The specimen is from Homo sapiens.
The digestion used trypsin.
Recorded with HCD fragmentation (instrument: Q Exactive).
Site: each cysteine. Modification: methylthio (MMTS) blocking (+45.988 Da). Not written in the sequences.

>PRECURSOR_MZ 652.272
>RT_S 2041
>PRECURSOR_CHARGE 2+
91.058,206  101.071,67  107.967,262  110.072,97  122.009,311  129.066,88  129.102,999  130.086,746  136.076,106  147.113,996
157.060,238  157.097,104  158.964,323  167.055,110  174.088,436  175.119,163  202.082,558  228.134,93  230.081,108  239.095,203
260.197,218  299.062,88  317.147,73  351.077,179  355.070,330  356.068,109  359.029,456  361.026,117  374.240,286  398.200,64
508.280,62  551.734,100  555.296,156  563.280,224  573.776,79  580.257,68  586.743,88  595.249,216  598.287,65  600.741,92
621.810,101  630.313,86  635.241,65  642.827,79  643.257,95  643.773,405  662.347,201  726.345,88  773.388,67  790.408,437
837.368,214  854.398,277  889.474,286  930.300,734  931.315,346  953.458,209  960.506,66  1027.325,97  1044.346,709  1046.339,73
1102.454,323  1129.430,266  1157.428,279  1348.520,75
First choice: NSCVQQSDNLK with a sodium ion in place of a proton (+21.982 Da) (unlocalised)
Conf.: probable
Source protein: PHD finger protein 3 (PHF3, Q92576); Position in protein: 1707-1717; Taxon: Homo sapiens
Assigned peaks: 147.11 y1, 260.20 y2, 374.24 y3, 598.29 y5, 726.35 y6, 854.40 y7, 953.46 y8, 1102.45 y9, 551.73 y9^2, 595.25 y10^2, 202.08 b2, 351.08 b3, 930.30 b8, 1044.35 b9, 1157.43 b10, 129.10 y1-18, 130.09 y1-17, 837.37 y7-17, 586.74 y10-17^2, 1027.33 b9-17, 174.09 a2, 1129.43 a10, 643.26 prec-18^2, 228.13 int VQ, 101.07 immonium Q